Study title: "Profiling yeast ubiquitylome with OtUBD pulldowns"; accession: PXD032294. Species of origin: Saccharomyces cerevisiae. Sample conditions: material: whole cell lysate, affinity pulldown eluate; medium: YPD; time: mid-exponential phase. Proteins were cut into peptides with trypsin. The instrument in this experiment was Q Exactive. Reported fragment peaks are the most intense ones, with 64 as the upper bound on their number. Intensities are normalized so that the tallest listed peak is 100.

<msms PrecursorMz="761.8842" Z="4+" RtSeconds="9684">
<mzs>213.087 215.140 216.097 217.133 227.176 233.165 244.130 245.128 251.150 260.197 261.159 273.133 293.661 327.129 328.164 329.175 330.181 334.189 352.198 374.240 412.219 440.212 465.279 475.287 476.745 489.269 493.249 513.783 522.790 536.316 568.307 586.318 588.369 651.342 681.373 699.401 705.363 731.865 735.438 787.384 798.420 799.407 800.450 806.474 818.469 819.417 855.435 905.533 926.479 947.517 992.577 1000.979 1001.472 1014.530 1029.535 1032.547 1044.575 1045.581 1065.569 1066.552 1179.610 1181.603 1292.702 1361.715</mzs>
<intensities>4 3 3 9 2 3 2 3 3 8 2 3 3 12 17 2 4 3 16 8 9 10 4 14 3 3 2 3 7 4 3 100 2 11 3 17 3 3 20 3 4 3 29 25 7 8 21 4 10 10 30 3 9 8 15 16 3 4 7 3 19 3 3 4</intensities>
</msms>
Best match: ITHLADFGPLTDKLDVDC(+45.99)PFTIPDNLK 99%
Modifications: methylthio (MMTS) blocking on C18 | Molecular formula: C137H214N32O42S2 | Calculated monoisotopic mass: 3043.5035 Da | Intensity explained: 59% | Protein's organism: Saccharomyces cerevisiae | Precursor neutral mass: 3043.508 Da | Order not fixed by the main ion series: I1-T2, T11-K13, L14-D15, V16-D17, L26-K27
Ion assignments:
  213.087 internal-PD
  215.140 b2
  217.133 internal-PF-CO
  244.130 internal-DK
  245.128 internal-PF
  251.150 internal-HL
  260.197 y2
  293.661 y5²⁺
  327.129 internal-PDN
  334.189 b3-H2O
  352.198 b3
  374.240 y3
  440.212 internal-IPDN
  465.279 b4
  476.745 b9²⁺
  489.269 y4
  513.783 y9-H2O²⁺
  522.790 y9²⁺
  536.316 b5
  568.307 y5-H2O
  586.318 y5
  651.342 b6
  699.401 y6
  705.363 b13²⁺
  798.420 b7
  800.450 y7
  819.417 b15²⁺
  855.435 b8
  926.479 b17²⁺
  947.517 y8
  1000.979 b18²⁺
  1044.575 y9
  1045.581 y9 isotope
  1065.569 b10